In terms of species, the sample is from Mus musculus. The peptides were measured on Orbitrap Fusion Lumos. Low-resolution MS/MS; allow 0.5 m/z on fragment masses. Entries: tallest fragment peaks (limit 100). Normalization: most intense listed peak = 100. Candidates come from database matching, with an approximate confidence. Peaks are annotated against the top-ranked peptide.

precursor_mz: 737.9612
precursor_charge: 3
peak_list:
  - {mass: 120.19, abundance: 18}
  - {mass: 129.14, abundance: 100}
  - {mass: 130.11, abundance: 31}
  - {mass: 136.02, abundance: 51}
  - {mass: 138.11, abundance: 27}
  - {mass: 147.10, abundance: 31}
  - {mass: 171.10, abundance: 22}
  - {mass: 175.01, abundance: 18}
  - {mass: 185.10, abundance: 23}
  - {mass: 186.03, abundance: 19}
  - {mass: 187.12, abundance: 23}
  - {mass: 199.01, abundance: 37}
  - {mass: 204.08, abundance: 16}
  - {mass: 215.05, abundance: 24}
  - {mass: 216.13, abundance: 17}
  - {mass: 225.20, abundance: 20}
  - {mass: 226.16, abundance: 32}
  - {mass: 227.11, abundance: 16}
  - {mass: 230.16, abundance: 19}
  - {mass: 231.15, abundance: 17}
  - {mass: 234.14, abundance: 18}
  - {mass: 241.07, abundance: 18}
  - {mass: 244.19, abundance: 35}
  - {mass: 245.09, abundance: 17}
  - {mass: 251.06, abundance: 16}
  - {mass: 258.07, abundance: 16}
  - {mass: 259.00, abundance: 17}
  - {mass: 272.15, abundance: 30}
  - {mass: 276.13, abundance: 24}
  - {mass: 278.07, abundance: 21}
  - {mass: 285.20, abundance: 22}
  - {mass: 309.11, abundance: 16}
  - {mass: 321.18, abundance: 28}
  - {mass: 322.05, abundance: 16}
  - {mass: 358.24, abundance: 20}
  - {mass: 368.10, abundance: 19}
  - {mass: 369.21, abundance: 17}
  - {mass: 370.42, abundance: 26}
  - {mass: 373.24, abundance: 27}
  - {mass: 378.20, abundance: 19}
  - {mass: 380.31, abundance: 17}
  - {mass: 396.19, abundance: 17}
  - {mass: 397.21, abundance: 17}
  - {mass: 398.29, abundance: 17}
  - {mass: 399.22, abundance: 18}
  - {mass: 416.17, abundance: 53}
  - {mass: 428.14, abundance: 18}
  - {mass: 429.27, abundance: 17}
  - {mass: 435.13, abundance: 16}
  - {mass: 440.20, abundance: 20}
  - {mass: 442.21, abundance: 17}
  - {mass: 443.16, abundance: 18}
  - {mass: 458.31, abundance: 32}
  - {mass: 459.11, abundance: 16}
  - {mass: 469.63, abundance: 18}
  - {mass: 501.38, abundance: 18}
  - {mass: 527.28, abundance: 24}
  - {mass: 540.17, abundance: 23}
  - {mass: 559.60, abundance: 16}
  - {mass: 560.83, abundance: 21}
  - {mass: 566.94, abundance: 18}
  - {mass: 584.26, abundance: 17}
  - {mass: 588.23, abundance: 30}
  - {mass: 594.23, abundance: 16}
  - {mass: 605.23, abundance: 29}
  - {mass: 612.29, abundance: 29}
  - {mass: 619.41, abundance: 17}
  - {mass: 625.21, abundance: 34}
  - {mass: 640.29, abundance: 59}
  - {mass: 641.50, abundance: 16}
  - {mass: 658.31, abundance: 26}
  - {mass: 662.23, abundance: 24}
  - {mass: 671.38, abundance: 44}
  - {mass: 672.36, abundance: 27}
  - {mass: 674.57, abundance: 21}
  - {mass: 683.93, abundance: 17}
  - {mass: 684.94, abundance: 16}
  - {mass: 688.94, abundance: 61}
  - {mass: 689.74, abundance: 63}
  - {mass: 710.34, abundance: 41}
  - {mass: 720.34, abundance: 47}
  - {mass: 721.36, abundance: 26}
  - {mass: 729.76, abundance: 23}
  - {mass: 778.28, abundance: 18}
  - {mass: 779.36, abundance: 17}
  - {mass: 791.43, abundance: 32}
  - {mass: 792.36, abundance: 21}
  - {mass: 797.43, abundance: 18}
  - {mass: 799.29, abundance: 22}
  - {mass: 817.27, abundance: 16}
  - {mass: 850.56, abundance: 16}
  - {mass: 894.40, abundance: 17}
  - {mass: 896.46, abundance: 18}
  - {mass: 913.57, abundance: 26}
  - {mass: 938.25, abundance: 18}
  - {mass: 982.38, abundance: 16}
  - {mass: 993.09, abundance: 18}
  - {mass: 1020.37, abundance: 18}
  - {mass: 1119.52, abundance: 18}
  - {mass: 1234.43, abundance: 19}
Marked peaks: 147.10 y1+ +K, 234.14 y2+ +S, 321.18 y3+ +S, 458.31 y4+ +H, 605.23 y5+ +F, 720.34 y6+ +D, 791.43 y7+ +A, 527.28 y9++ +DF, 894.40 y16++, 244.19 b2+ +EN, 129.14 y1-H2O+, 440.20 y4-H2O+, 226.16 b2-H2O+, 662.23 b12-H3PO4++, 397.21 a3+, 120.19 imm. F, 721.36 y6+ 13C
Putative peptide: ENT(ph)SSTKSEDDFADFHSSK, 0.75 or ENTS(ph)STKSEDDFADFHSSK, 0.15
Positional isomers that this scan does not fully resolve.